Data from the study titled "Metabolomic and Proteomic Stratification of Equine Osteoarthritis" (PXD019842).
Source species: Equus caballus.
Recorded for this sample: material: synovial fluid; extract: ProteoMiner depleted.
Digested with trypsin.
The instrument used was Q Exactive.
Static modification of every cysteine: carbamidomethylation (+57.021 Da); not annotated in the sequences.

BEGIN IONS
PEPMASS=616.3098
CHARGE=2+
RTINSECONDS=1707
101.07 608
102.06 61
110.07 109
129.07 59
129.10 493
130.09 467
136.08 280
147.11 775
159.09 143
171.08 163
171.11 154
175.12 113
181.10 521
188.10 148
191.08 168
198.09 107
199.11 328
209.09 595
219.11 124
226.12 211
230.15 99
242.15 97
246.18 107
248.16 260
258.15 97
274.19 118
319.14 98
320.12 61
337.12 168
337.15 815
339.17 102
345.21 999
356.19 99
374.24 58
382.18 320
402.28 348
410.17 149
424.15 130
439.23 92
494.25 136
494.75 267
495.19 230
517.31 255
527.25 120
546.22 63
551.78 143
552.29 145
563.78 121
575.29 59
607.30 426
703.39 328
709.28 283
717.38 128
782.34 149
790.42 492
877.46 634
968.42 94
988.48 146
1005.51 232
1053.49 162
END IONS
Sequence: EPQSSWDRVK (prob. 99%)
Modified residues: none | Molecular formula: C53H82N16O18 | Bond coverage: 9 of 9 | From protein: Apolipoprotein A-I (APOA1, A0A9L0RR06) | Organism: Equus caballus | Precursor neutral mass: 1230.605 Da | Peptide ends: one end was not made by the enzyme | Order taken from the database: none
Matched peaks: 101.07 is immonium Q | 102.06 is a1 | 129.10 is y1-18 | 130.09 is y1-17 | 147.11 is y1 | 159.09 is immonium W | 199.11 is a2 | 209.09 is b2-18 | 226.12 is int. PQ | 246.18 is y2 | 337.15 is b3-18 | 402.28 is y3 | 439.23 is y7^2 | 494.25 is y8-18^2 | 494.75 is y8-17^2 | 517.31 is y4 | 551.78 is y9^2 | 552.29 is y9^2 iso1 | 607.30 is prec-18^2 | 703.39 is y5 | 790.42 is y6 | 877.46 is y7 | 968.42 is b8-18 | 988.48 is y8-17 | 1005.51 is y8